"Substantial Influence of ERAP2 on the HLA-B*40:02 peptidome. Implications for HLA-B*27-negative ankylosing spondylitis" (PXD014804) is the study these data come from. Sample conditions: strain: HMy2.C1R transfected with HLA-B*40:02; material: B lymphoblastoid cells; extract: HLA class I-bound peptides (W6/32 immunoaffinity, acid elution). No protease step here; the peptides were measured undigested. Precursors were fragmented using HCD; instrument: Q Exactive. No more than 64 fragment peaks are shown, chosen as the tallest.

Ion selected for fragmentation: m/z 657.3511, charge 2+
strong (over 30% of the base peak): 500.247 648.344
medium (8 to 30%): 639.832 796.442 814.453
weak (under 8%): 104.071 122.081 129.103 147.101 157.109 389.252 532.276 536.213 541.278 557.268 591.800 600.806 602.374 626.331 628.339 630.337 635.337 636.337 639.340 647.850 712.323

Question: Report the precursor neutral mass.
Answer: 1312.688 Da; that is (m/z − 1.00728) times 2.

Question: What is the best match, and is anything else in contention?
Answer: REVDPDGRRTL
ID confidence: 99%

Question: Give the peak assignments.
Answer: 389.252 -> y3 +RTL; 602.374 -> y5 +GR; 814.453 -> y7 +PD; 500.247 -> b4; 712.323 -> b6 +PD; 541.278 -> b9^2 +GRR; 591.800 -> b10^2 +T; 796.442 -> y7-H2O; 532.276 -> b9-H2O^2; 648.344 -> precursor-H2O^2

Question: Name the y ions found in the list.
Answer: y3, y5 and y7.

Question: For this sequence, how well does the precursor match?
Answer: Expected m/z 657.3497; deviation +2.2 ppm.